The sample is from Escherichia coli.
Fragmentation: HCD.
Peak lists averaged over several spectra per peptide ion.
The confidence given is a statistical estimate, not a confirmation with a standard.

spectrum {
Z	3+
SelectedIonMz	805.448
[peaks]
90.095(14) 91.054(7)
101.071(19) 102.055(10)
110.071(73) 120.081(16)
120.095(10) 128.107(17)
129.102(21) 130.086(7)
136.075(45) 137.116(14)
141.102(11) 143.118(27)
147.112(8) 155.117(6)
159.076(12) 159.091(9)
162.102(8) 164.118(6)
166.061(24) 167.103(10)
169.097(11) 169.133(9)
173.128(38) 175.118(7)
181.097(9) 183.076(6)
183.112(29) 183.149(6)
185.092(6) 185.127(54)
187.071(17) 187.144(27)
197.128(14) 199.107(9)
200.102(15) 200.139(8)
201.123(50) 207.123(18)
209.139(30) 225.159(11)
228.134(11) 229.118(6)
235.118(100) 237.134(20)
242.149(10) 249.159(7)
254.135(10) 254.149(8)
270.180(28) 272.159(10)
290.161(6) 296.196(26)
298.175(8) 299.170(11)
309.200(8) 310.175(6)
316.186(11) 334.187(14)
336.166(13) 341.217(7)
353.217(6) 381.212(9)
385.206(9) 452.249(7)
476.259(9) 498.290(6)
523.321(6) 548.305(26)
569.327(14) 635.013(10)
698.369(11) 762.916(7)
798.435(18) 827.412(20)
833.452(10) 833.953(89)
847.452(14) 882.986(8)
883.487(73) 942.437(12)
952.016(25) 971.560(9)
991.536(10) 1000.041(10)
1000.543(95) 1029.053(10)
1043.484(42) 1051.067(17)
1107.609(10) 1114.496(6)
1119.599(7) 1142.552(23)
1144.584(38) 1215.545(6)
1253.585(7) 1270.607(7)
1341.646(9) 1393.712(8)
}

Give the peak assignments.
185.127 y1, 272.159 y2, 548.305 y4, 847.452 y7, 1144.584 y10, 762.916 y13++, 798.435 y14++, 833.953 y15++, 883.487 y16++, 952.016 y17++, 1000.543 y18++, 1051.067 y19++, 1107.609 y20++, 201.123 b2, 254.149 y2-H2O, 991.536 y18-H2O++, 183.112 b2-H2O, 296.196 b3-H2O, 173.128 a2, 141.102 int. PA-CO, 169.097 int. PA, 181.097 int. TP-H2O, 199.107 int. TP, 207.123 int. PH-CO, 209.139 int. HV-CO, 229.118 int. VE, 235.118 int. PH, 237.134 int. HV, 242.149 int. VAA, 298.175 int. TIT-H2O, 316.186 int. TIT, 334.187 int. PHV, 336.166 int. TPH, 476.259 int. PHVAA, 102.055 imm E, 110.071 imm H, 136.075 imm Y

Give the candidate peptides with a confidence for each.
VTITPHVAAITR(+10.01)PAEAVEYISR(+10.01), 0.99

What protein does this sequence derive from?
Glyoxylate/hydroxypyruvate reductase A (ghrA, P75913), residues 270 to 291.

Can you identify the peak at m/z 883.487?
m/z 883.487 is identified as y16++, representing the last 16 residues (VAAITRPAEAVEYISR), charge 2+.

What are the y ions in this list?
y1, y2, y4, y7, y10, y13, y14, y15, y16, y17, y18, y19 and y20.